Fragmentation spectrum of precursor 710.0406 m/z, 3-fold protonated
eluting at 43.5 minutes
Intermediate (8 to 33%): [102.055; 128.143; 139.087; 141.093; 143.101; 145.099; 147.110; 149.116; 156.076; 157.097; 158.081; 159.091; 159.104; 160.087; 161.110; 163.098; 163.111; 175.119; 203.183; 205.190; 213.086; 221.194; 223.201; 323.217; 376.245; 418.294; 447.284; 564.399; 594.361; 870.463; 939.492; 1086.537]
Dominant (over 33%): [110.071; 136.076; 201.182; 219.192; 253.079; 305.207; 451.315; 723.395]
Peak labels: imm. E (102.055); b1 (376.245); b2 (447.284); y1 (451.315); y2 (564.399); b4 (723.395); b5 (870.463); b6-H2O (939.492); b7 (1086.537)
Call: [iTRAQ8plex]-AAFEFSETETM[Oxidation]LK[iTRAQ8plex]
How sure: 0.99
Modified residues: an iTRAQ 8-plex tag on the N-terminus, oxidation on M11 and an iTRAQ 8-plex tag on K13 | Precursor mass error: -0.9 ppm | Matched intensity: 29% | Protein match: Leukotriene A-4 hydrolase (C7M84_005985, A0A3R7M967) | Protein's organism: Penaeus vannamei | Order taken from the database: F3-E4, S6-E7, T8-M11

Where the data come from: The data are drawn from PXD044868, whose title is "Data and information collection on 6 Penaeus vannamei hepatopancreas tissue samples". Sampled organism(s): Penaeus vannamei. Conditions of this sample: material: hepatopancreas; treatment: white spot syndrome virus infection; time: 12 h post infection. Digestion of the proteins employed trypsin. Recorded on Q Exactive HF.